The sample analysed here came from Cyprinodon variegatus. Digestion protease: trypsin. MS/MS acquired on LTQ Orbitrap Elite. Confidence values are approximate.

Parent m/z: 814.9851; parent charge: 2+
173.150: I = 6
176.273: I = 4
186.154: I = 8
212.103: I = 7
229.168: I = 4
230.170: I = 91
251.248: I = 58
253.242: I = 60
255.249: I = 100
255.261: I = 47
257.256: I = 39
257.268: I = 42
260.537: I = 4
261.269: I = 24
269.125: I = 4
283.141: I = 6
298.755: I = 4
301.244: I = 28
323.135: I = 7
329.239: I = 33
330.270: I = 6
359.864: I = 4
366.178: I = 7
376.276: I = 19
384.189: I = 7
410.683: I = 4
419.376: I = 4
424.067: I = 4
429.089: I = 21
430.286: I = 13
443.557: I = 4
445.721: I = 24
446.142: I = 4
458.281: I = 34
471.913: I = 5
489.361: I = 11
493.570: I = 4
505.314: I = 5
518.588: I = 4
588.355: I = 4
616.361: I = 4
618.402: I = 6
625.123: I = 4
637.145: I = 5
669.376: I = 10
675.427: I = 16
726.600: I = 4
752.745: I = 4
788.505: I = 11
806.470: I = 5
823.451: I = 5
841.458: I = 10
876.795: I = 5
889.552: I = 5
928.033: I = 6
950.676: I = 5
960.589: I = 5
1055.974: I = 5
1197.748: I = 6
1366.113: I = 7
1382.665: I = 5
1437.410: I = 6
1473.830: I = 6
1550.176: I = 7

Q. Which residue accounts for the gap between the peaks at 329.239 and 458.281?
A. The spacing of 129.042 matches glutamate (E), whose residue mass is 129.043.

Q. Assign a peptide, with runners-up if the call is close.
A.
#1 (tmt)-VEPNATIGEIK(tmt), 0.99

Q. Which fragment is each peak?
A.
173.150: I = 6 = none
176.273: I = 4 = none
186.154: I = 8 = none
212.103: I = 7 = none
229.168: I = 4 = none
230.170: I = 91 = intact tag
251.248: I = 58 = none
253.242: I = 60 = none
255.249: I = 100 = none
255.261: I = 47 = none
257.256: I = 39 = none
257.268: I = 42 = none
260.537: I = 4 = none
261.269: I = 24 = none
269.125: I = 4 = none
283.141: I = 6 = internal-PNA
298.755: I = 4 = none
301.244: I = 28 = a1
323.135: I = 7 = none
329.239: I = 33 = b1
330.270: I = 6 = none
359.864: I = 4 = none
366.178: I = 7 = none
376.276: I = 19 = y1
384.189: I = 7 = internal-PNAT
410.683: I = 4 = none
419.376: I = 4 = none
424.067: I = 4 = none
429.089: I = 21 = none
430.286: I = 13 = a2
443.557: I = 4 = none
445.721: I = 24 = none
446.142: I = 4 = none
458.281: I = 34 = b2
471.913: I = 5 = none
489.361: I = 11 = y2
493.570: I = 4 = none
505.314: I = 5 = none
518.588: I = 4 = none
588.355: I = 4 = none
616.361: I = 4 = none
618.402: I = 6 = y3
625.123: I = 4 = none
637.145: I = 5 = none
669.376: I = 10 = b4
675.427: I = 16 = y4
726.600: I = 4 = none
752.745: I = 4 = none
788.505: I = 11 = y5
806.470: I = 5 = precursor-NH3++
823.451: I = 5 = b6-H2O
841.458: I = 10 = b6
876.795: I = 5 = none
889.552: I = 5 = y6
928.033: I = 6 = none
950.676: I = 5 = none
960.589: I = 5 = y7
1055.974: I = 5 = none
1197.748: I = 6 = none
1366.113: I = 7 = none
1382.665: I = 5 = none
1437.410: I = 6 = none
1473.830: I = 6 = none
1550.176: I = 7 = none

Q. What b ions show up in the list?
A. b1, b2, b4 and b6.

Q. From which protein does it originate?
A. Very-long-chain enoyl-CoA reductase (A0A3Q2DYF0), residues 23 to 33.